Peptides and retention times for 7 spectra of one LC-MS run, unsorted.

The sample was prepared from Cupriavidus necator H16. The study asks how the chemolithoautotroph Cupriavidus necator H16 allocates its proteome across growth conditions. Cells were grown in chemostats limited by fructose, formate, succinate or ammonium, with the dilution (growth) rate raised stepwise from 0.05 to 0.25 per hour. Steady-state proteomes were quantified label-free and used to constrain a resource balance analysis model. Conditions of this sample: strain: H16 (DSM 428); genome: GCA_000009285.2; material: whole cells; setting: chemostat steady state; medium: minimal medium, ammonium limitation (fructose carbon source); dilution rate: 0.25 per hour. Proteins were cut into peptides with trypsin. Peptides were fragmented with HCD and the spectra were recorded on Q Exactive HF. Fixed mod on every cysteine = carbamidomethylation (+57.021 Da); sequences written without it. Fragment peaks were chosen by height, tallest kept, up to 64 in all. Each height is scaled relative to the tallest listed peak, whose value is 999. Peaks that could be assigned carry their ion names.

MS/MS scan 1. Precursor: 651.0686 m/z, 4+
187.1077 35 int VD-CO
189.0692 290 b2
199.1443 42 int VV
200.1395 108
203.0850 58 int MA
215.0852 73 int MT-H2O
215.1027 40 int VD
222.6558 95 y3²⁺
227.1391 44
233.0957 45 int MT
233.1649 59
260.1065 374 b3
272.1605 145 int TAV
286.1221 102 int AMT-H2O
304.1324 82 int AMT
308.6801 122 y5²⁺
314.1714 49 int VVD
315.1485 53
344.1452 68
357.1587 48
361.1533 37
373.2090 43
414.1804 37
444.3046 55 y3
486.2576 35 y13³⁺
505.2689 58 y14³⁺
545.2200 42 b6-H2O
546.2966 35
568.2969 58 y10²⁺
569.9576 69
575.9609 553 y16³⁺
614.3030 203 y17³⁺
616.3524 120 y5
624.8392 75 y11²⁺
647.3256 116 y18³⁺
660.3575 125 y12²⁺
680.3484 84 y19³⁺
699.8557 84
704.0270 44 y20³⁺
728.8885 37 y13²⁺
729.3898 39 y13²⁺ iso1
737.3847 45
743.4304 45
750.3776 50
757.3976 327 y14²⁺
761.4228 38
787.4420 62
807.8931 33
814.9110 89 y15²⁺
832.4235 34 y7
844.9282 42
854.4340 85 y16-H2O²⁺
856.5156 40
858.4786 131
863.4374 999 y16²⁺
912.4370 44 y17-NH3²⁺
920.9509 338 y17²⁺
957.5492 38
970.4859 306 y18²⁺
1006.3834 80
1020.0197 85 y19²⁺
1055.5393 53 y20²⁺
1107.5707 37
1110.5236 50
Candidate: GMAMTAVVDPDGHAIGVFTDGDLRR
Confidence: high
tR = 47.3 min

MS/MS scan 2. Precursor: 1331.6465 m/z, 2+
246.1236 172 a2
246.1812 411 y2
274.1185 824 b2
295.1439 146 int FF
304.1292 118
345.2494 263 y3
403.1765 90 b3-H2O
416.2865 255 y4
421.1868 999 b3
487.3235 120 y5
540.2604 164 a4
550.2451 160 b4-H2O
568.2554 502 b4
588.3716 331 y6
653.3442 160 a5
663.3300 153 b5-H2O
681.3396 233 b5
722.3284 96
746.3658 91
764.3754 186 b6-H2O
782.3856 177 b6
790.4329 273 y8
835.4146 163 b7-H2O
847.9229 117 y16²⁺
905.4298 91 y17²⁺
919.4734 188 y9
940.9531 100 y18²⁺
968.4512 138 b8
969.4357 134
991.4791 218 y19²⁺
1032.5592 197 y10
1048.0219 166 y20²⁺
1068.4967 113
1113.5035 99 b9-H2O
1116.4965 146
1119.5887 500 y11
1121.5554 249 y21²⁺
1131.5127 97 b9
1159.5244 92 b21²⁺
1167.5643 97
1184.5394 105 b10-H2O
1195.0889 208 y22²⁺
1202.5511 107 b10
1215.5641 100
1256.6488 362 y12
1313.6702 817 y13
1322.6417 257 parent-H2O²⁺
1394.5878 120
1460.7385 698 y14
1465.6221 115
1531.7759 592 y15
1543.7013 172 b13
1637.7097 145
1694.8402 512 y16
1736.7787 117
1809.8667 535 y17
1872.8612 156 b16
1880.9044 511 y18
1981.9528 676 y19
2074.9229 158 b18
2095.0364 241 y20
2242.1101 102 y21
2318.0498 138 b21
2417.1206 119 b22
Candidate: SWFFLTADYAFGHSLESDTAAVVK
Confidence: high
tR = 64.4 min

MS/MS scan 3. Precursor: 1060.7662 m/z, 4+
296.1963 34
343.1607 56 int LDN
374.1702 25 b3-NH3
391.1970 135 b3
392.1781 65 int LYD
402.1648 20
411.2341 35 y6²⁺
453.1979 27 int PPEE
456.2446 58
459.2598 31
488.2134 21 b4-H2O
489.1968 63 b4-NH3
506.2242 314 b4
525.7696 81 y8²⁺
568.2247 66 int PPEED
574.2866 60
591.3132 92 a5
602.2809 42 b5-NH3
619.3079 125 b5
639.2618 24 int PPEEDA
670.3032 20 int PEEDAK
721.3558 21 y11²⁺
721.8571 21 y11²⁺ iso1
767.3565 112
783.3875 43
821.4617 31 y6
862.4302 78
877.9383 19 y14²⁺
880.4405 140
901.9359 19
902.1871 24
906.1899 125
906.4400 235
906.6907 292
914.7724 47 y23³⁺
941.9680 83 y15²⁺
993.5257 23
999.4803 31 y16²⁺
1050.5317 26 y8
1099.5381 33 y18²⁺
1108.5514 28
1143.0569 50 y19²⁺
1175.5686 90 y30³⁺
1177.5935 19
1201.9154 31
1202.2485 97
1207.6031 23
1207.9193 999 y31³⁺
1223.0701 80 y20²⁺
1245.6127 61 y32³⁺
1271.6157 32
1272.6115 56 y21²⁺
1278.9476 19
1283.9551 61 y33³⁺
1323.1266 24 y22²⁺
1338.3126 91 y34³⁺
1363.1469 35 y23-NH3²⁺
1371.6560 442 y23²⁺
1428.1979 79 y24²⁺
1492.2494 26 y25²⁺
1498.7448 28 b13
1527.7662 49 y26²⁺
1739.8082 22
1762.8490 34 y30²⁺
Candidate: NLYDLPPEEDAKIPTVCSSLDQALEYLDNDREFLTR
Confidence: high
tR = 66.6 min

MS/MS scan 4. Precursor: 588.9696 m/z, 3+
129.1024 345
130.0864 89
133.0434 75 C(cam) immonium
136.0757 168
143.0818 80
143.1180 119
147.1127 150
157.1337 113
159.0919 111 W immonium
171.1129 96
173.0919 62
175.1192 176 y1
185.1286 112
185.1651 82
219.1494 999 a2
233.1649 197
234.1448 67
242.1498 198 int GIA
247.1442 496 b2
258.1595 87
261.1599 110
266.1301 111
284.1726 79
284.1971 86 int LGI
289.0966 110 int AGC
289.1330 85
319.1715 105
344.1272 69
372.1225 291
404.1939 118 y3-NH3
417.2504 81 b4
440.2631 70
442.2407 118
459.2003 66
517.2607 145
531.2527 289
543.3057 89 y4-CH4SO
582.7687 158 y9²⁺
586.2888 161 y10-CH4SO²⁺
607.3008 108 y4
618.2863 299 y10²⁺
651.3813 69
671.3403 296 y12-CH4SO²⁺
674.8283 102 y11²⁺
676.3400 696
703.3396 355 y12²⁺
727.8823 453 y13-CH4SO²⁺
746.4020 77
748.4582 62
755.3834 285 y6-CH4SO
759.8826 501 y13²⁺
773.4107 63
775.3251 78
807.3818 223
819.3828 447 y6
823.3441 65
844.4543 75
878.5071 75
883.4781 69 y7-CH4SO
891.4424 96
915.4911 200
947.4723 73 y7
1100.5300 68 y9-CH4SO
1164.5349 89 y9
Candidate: FVLGIAGCKPDWVM[Oxidation]R
Confidence: high
Likely co-fragmented peptide: STLLHVLGGLDEPDSGR [z=3] - 319.1715 -> y3, 531.2527 -> y5, 651.3813 -> b6, 775.3251 -> y7, 878.5071 -> b9
tR = 45.9 min

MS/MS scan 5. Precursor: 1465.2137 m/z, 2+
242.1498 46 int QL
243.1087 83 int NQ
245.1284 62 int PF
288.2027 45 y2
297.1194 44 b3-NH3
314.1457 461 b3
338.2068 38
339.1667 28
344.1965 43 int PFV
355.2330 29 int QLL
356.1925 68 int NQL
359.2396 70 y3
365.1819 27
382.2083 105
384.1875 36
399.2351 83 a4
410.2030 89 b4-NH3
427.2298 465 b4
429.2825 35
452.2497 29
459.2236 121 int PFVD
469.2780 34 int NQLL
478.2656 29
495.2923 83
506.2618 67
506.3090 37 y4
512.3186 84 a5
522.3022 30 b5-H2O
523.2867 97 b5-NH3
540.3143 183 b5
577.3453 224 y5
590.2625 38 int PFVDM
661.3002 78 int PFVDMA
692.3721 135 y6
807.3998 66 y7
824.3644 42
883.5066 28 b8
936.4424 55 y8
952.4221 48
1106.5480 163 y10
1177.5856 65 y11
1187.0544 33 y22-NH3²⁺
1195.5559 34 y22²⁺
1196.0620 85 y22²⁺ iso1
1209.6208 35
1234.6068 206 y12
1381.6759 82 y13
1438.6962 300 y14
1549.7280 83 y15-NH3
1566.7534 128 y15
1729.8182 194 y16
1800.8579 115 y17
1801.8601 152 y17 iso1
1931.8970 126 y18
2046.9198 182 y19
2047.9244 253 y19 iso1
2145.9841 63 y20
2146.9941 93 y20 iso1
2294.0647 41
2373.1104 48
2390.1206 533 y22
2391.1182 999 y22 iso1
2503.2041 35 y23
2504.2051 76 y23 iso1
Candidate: ANQLLPFVDMAYQGFGAGLEDDAFAIR
Confidence: high
tR = 76.6 min

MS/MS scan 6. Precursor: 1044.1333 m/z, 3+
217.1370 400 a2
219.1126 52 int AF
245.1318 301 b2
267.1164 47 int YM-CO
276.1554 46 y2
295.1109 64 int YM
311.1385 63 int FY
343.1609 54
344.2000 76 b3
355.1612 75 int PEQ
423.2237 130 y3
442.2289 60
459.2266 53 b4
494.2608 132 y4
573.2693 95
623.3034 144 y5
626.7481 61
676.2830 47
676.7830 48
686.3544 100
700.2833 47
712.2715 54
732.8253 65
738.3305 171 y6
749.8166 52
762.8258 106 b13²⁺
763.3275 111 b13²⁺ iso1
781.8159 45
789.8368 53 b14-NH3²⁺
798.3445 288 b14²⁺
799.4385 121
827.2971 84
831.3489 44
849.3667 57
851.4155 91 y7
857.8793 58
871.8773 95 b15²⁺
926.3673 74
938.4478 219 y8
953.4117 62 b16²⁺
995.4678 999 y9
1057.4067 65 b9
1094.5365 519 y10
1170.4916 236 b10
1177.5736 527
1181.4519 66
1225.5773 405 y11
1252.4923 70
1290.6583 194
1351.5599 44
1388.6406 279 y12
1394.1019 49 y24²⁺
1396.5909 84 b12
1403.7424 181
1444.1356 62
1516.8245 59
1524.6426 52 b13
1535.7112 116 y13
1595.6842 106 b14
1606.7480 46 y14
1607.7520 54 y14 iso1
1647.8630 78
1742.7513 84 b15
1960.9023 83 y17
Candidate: MLVDGECDHLPEQAFYMVGSIDEAFEK
Confidence: high
Likely co-fragmented peptide: GADVVMILLPDEQIADVYK [z=2] - 343.1609 -> b4, 442.2289 -> b5, 573.2693 -> b6, 686.3544 -> b7, 799.4385 -> b8, 1177.5736 -> y10, 1290.6583 -> y11, 1403.7424 -> y12, 1516.8245 -> y13, 1647.8630 -> y14
tR = 65.3 min

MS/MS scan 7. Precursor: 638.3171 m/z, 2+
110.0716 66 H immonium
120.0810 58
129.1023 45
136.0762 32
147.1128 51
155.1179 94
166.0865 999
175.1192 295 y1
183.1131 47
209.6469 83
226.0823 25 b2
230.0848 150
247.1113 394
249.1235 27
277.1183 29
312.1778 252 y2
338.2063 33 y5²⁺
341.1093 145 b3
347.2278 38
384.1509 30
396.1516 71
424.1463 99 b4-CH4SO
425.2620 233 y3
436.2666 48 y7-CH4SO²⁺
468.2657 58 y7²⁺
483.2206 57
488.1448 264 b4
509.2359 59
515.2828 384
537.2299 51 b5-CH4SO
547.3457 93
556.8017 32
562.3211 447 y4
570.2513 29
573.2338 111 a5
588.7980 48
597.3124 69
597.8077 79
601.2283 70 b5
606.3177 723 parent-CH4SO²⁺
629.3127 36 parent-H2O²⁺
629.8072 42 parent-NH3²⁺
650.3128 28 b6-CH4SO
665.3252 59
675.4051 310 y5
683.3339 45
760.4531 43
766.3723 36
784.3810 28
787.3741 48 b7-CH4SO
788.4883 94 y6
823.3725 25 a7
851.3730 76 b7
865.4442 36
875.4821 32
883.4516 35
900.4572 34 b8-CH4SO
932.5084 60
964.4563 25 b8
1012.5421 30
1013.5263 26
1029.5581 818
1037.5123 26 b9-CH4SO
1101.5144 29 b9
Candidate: [Gln->pyro-Glu]-QNDM[Oxidation]ILHLHR
Confidence: high
tR = 30.6 min